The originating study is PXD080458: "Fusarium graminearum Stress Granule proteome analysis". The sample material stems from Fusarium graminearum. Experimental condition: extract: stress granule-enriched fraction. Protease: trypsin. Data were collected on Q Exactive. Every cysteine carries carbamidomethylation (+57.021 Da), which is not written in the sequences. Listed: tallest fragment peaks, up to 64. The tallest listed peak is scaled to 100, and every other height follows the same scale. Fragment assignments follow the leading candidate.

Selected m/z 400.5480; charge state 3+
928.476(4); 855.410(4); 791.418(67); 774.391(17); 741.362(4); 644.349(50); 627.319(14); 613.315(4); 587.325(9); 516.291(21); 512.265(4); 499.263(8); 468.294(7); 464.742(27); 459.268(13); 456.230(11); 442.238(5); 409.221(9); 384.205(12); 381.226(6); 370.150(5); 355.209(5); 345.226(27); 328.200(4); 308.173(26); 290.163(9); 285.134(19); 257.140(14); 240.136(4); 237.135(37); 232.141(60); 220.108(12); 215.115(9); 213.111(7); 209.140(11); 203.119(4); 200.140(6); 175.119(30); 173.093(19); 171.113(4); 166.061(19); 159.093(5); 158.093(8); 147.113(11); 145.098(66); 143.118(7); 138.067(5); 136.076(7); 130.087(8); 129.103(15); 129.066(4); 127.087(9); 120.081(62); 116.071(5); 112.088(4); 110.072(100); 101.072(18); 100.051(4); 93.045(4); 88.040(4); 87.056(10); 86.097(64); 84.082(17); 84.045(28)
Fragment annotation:
y1	175.119
y2	232.141
y3	345.226
y4	459.268
y5	516.291
y6	587.325
y7	644.349
y8	791.418
y9	928.476
y9^2	464.742
b2	173.093
b4	409.221
b6	613.315
b9	855.410
y1-NH3	158.093
y2-NH3	215.115
y3-NH3	328.200
y4-NH3	442.238
y5-NH3	499.263
y7-NH3	627.319
y8-NH3	774.391
y9-NH3^2	456.230
a2	145.098
a4	381.226
int(GA-CO)	101.072
int(GA)	129.066
int(AV-CO)	143.118
int(AV)	171.113
int(VH-CO)	209.140
int(VH)	237.135
int(HF-CO)	257.140
int(HF)	285.134
int(AVH)	308.173
int(VHF)	384.205
immonium L/I	86.097
immonium N	87.056
immonium H	110.072
immonium R-NH3	112.088
immonium F	120.081
Proposed peptide: TAVHFGAGNIGR (very strong, 99%)
Modified residues: none | Precursor error: +1.2 ppm | From protein: Mannitol-1-phosphate 5-dehydrogenase (FUG_LOCUS18584, A0A2H3GMK9) | Order not shown by the fragments: T1-A2